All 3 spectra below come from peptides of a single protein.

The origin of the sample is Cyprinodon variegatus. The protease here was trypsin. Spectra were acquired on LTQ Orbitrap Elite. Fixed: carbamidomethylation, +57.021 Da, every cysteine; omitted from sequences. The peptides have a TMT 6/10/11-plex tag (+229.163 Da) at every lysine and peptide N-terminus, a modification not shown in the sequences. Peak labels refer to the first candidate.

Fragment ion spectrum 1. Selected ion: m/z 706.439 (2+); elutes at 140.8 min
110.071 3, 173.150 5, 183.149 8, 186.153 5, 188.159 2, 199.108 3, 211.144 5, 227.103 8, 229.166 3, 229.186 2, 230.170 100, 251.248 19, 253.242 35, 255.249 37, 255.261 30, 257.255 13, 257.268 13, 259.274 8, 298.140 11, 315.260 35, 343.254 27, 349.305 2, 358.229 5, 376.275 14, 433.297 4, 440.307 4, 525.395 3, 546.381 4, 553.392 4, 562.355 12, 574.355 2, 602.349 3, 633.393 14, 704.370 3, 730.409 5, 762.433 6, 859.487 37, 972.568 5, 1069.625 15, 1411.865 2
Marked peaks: [(376.275, "y1"), (562.355, "y2"), (633.393, "y3"), (762.433, "y4"), (859.487, "y5"), (972.568, "y6"), (1069.625, "y7"), (343.254, "b1"), (440.307, "b2"), (553.392, "b3"), (315.260, "a1"), (525.395, "a3"), (1411.865, "precursor"), (298.140, "internal-PEA"), (230.170, "whole tag")]
Interpretation: IPLPEAWK
How sure: 99%

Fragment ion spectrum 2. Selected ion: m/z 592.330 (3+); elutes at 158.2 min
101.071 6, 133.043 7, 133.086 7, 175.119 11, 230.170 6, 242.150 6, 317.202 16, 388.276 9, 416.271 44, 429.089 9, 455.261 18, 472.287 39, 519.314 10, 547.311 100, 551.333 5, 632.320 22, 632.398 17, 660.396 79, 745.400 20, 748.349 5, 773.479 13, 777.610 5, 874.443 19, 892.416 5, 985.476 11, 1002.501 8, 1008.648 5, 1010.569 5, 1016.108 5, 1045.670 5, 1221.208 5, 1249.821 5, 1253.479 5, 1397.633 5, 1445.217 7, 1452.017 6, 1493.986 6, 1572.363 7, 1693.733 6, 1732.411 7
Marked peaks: [(175.119, "y1"), (472.287, "y4"), (632.320, "y5"), (745.400, "y6"), (874.443, "y7"), (1002.501, "y8"), (317.202, "b1"), (416.271, "b2"), (547.311, "b3"), (660.396, "b4"), (773.479, "b5"), (455.261, "y4-NH3"), (985.476, "y8-NH3"), (388.276, "a2"), (519.314, "a3"), (632.398, "a4"), (242.150, "internal-LQ"), (101.071, "immonium Q"), (133.043, "immonium C(cam)"), (230.170, "whole tag")]
Interpretation: SVMLLQELCPSLR
How sure: 99%

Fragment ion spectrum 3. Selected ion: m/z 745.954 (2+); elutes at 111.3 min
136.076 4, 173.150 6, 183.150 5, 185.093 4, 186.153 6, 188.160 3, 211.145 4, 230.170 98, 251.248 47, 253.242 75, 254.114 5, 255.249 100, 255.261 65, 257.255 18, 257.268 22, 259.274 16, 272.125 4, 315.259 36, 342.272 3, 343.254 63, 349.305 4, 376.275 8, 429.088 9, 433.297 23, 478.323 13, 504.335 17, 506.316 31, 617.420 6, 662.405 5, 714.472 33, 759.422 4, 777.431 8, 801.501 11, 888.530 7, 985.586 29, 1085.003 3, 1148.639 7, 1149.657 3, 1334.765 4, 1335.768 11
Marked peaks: [(376.275, "y1"), (433.297, "y2"), (504.335, "y3"), (617.420, "y4"), (714.472, "y5"), (801.501, "y6"), (888.530, "y7"), (985.586, "y8"), (1148.639, "y9"), (343.254, "b1"), (506.316, "b2"), (777.431, "b5"), (759.422, "b5-H2O"), (315.259, "a1"), (478.323, "a2"), (254.114, "internal-PSS-H2O"), (272.125, "internal-PSS"), (136.076, "immonium Y"), (230.170, "whole tag")]
Interpretation: LYPSSPLAGK
How sure: 99%

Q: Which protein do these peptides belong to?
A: Terpene cyclase/mutase family member (A0A3Q2GRI9).

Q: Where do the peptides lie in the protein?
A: IPLPEAWK (118-125), SVMLLQELCPSLR (464-476), LYPSSPLAGK (721-730).

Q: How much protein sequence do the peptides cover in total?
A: Covered residues: 31/733 (4%).